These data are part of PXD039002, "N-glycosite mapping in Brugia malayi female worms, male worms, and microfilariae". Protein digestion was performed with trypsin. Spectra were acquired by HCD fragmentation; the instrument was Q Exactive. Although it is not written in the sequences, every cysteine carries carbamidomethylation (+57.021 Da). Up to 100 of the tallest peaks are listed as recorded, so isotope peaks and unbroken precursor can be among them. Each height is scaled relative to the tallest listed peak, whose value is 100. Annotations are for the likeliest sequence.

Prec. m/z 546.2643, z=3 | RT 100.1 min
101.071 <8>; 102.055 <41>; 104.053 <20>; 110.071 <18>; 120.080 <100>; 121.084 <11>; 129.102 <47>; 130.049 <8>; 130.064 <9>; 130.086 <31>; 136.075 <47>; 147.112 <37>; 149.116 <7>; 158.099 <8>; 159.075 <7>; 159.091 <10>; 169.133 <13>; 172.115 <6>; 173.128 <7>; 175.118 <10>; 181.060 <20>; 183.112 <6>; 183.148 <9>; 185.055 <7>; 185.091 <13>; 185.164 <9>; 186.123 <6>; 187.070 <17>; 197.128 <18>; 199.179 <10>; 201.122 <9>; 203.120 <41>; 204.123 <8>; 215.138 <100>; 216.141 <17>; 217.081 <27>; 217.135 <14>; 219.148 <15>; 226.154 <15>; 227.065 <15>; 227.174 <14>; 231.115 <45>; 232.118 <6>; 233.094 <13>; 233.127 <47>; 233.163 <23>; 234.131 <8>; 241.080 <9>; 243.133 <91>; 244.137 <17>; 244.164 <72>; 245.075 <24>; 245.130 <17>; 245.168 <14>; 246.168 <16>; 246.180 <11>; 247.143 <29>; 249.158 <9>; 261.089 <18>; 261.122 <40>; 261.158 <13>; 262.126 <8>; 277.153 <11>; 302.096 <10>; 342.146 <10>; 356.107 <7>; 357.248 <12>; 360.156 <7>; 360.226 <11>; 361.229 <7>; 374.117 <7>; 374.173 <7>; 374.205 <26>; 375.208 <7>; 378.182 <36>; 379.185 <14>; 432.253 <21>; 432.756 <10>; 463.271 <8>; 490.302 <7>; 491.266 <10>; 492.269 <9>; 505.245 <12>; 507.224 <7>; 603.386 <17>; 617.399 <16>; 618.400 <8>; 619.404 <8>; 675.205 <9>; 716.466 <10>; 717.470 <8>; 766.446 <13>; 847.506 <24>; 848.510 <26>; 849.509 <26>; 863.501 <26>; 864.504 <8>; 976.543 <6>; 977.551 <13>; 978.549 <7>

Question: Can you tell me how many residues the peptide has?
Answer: The peptide has 14 residues.

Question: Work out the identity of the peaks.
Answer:
y1 147.112
y2 246.180
y4 490.302
y5 603.386
y6 766.446
y7 863.501
y7 2+ 432.253
b2 245.075
b3 374.117
b6 675.205
y1-H2O 129.102
y1-NH3 130.086
b2-H2O 227.065
b3-H2O 356.107
a2 217.081
imm(E) 102.055
imm(M) 104.053
imm(Y) 136.075
y7 2+ 13C 432.756
y7 13C 864.504

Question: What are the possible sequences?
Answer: {"DEEDGEVPYLMLVK": "99%"}
Probably co-isolated: IEMVFILPK [z=2] - b2 243.133, y2 244.164, y3 357.248, b3 374.173, y5 617.399, y6 716.466, y7 847.506, y8 976.543